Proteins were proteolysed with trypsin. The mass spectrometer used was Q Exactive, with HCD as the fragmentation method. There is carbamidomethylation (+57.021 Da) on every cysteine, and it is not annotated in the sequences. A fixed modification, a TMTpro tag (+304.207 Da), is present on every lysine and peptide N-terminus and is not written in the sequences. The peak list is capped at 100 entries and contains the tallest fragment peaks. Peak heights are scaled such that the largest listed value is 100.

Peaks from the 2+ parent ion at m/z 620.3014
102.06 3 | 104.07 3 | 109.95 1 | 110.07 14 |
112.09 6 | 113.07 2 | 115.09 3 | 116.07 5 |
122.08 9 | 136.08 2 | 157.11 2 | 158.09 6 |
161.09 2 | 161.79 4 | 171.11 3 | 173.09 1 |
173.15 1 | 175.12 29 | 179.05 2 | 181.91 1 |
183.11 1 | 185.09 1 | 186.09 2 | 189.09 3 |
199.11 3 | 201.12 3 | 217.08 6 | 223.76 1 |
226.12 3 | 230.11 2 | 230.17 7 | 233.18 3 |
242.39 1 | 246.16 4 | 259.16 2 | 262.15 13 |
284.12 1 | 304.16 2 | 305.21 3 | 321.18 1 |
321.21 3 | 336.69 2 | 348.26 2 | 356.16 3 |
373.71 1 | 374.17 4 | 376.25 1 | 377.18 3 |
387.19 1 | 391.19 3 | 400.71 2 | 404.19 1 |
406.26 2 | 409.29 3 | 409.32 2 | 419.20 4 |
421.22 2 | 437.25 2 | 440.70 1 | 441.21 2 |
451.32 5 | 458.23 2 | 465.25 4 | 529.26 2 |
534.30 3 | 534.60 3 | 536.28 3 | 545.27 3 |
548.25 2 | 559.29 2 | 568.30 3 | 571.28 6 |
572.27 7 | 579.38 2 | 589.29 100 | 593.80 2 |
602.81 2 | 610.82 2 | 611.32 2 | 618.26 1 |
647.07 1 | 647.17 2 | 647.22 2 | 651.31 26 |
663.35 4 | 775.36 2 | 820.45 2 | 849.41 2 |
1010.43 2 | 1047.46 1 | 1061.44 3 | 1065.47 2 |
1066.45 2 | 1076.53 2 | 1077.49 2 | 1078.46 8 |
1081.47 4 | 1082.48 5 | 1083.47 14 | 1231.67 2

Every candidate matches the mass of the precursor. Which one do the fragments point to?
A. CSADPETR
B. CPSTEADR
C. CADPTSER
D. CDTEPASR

C. Totals of matched b and y ions: 4 for A, 4 for B, 9 for C and 6 for D.

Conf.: high
Peak annotations:
* 175.12 = y1
* 304.16 = y2
* 391.19 = y3
* 589.29 = y5
* 775.36 = y7
* 465.25 = b1
* 536.28 = b2
* 651.31 = b3
* 849.41 = b5
* 157.11 = y1-H2O
* 158.09 = y1-NH3
* 374.17 = y3-NH3
* 571.28 = y5-H2O
* 572.27 = y5-NH3
* 437.25 = a1
* 161.09 = int TS-CO
* 171.11 = int PT-CO
* 189.09 = int TS
* 199.11 = int PT
* 217.08 = int SE
* 284.12 = int ADP
* 102.06 = imm E
* 112.09 = imm R-NH3
* 305.21 = cleaved tag